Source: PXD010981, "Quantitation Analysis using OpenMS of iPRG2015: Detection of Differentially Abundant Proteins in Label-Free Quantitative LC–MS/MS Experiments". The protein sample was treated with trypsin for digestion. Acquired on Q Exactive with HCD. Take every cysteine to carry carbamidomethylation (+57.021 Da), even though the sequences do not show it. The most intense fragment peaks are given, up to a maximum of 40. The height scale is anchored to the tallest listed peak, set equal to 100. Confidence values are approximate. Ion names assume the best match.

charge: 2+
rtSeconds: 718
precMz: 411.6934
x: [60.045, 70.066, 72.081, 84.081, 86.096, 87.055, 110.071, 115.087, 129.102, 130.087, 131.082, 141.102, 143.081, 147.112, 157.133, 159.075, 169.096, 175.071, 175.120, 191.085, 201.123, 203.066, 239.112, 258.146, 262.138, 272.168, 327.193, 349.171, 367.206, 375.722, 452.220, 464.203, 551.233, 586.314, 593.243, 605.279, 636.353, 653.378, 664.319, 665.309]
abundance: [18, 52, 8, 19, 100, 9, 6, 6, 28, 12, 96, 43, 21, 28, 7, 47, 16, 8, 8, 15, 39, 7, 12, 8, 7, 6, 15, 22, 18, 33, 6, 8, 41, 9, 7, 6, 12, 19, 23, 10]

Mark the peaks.
147.112  y1
262.138  y2
349.171  y3
464.203  y4
551.233  y5
664.319  y6
159.075  b2
129.102  y1-H2O
130.087  y1-NH3
60.045  a1
131.082  a2
175.071  int. SD-CO
201.123  int. LS
203.066  int. SD
84.081  Imm-K-NH3
86.096  Imm-L/I

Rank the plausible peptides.
* SALSDSDK (0.99)

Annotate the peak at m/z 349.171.
m/z 349.171 is due to y3, that is, the last 3 residues (SDK), charge 1+.

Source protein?
V-type proton ATPase catalytic subunit A (VMA1, P17255), residues 960 to 967.

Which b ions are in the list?
b2.

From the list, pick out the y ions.
y1, y2, y3, y4, y5 and y6.